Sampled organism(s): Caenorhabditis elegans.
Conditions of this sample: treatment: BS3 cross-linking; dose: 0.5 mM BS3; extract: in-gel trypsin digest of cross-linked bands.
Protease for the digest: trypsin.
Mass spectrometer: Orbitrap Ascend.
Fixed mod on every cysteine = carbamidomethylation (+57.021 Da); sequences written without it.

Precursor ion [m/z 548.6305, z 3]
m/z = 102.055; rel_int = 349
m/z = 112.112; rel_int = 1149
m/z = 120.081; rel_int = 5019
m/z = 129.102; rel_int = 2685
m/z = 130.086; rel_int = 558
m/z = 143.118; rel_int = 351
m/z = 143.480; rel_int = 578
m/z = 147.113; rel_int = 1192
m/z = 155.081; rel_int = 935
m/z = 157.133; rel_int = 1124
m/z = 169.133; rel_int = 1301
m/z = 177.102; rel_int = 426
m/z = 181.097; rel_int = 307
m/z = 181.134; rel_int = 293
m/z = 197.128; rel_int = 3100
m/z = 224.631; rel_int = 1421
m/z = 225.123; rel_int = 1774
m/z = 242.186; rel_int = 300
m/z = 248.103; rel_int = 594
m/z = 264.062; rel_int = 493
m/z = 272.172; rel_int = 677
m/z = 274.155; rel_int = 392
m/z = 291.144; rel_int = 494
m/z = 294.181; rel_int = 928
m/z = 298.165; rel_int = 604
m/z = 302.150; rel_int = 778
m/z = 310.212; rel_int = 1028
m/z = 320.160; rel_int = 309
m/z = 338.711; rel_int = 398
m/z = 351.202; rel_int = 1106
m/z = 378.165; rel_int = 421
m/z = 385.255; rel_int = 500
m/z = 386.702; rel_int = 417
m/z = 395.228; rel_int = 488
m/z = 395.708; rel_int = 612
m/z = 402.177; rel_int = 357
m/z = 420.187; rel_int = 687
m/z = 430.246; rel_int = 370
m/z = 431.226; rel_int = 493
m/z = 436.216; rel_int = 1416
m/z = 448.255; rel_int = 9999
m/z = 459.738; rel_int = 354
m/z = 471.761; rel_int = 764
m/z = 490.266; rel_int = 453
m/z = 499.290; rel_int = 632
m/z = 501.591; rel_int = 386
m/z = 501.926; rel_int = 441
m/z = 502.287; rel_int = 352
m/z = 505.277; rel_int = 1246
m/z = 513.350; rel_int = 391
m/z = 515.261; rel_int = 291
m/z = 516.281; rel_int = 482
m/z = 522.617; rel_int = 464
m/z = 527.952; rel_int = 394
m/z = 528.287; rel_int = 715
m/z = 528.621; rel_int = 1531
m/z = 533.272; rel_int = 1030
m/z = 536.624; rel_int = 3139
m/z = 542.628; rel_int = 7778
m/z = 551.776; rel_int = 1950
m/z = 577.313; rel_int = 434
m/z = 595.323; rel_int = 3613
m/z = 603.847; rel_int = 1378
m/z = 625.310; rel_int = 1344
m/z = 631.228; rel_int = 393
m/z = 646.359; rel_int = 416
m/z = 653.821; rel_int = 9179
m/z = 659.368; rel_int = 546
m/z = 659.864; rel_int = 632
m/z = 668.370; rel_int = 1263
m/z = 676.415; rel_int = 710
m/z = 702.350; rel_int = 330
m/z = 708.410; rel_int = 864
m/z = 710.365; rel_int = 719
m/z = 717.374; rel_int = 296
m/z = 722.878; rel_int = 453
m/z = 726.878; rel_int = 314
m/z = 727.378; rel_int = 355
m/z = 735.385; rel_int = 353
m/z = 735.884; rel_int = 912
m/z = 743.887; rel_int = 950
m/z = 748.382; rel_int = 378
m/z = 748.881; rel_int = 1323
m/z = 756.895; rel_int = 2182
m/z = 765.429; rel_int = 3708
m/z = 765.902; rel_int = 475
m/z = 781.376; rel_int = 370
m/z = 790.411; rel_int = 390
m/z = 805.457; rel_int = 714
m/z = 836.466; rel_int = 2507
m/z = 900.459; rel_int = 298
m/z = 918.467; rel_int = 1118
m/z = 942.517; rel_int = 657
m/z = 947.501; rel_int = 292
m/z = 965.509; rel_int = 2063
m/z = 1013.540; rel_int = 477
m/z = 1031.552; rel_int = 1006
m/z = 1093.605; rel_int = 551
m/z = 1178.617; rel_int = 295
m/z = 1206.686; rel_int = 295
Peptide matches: unidentified